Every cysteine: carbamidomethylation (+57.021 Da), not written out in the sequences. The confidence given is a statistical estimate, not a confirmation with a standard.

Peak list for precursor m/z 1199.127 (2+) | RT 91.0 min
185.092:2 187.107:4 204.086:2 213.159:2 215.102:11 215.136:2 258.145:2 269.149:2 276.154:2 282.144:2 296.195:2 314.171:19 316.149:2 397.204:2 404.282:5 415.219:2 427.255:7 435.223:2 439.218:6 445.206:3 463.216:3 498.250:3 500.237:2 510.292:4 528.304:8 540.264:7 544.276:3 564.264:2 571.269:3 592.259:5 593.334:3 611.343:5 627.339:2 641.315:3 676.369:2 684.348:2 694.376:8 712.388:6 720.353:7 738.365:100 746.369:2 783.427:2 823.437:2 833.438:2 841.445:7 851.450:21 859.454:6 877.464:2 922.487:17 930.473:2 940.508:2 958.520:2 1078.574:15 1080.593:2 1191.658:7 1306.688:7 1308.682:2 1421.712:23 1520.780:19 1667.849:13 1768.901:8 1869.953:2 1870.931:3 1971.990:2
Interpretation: DVVLTTTFVDDIK(+27.99)ALPTTYEK
Assignment confidence: 90%
Matched intensity: 82%
Backbone bonds with an ion: 18 of 20
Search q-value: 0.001
Taxon: Homo sapiens
Fragment annotation:
185.092 2 ?
187.107 4 a2
204.086 2 ?
213.159 2 int VL
215.102 11 b2
215.136 2 ?
258.145 2 y2-H2O
269.149 2 ?
276.154 2 y2
282.144 2 ?
296.195 2 ?
314.171 19 b3
316.149 2 ?
397.204 2 ?
404.282 5 ?
415.219 2 ?
427.255 7 b4
435.223 2 ?
439.218 6 y3
445.206 3 ?
463.216 3 int TFVD
498.250 3 ?
500.237 2 int DDIK(+27.99)
510.292 4 b5-H2O
528.304 8 b5
540.264 7 y4
544.276 3 ?
564.264 2 ?
571.269 3 ?
592.259 5 int PTTYE
593.334 3 ?
611.343 5 b6-H2O
627.339 2 ?
641.315 3 y5
676.369 2 ?
684.348 2 ?
694.376 8 ?
712.388 6 b7-H2O
720.353 7 y6-H2O
738.365 100 y6
746.369 2 ?
783.427 2 ?
823.437 2 ?
833.438 2 y7-H2O
841.445 7 ?
851.450 21 y7
859.454 6 b8-H2O
877.464 2 b8
922.487 17 y8
930.473 2 ?
940.508 2 ?
958.520 2 b9-H2O
1078.574 15 y9
1080.593 2 ?
1191.658 7 y10
1306.688 7 y11
1308.682 2 ?
1421.712 23 y12
1520.780 19 y13
1667.849 13 y14
1768.901 8 y15
1869.953 2 y16
1870.931 3 ?
1971.990 2 ?

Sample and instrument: The sample was prepared from Homo sapiens. Sample details: material: laser-microdissected glomeruli (FFPE kidney biopsy); clinical group: dense deposit disease. Digested with trypsin.